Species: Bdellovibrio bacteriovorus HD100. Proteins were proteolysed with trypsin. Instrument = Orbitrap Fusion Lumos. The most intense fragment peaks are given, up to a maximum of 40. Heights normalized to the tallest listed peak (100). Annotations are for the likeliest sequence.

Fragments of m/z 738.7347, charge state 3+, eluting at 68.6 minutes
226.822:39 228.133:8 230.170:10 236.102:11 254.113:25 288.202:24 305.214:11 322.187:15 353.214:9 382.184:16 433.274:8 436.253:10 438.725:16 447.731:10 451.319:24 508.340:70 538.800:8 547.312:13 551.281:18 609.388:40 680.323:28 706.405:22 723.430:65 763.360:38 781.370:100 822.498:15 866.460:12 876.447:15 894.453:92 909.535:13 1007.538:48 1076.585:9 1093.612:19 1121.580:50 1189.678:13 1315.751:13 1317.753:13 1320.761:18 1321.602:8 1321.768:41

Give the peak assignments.
mz,ion
781.370,b4
894.453,b5
508.340,y2
723.430,y4
1121.580,b7
1007.538,b6
609.388,y3
763.360,b4-H2O
680.323,b3
451.319,y1
706.405,y4-NH3
1093.612,y8
551.281,b2
876.447,b5-H2O
822.498,y5
909.535,y6
547.312,y8^2
866.460,a5
305.214,cleaved tag
436.253,b1
1076.585,y8-NH3
353.214,y4-H2O^2
228.133,int(LN)
538.800,y8-NH3^2

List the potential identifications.
1) [+304.2071]-MDETILNPSSVNTGK[+304.2071] [99%]

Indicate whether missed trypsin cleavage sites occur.
No missed sites.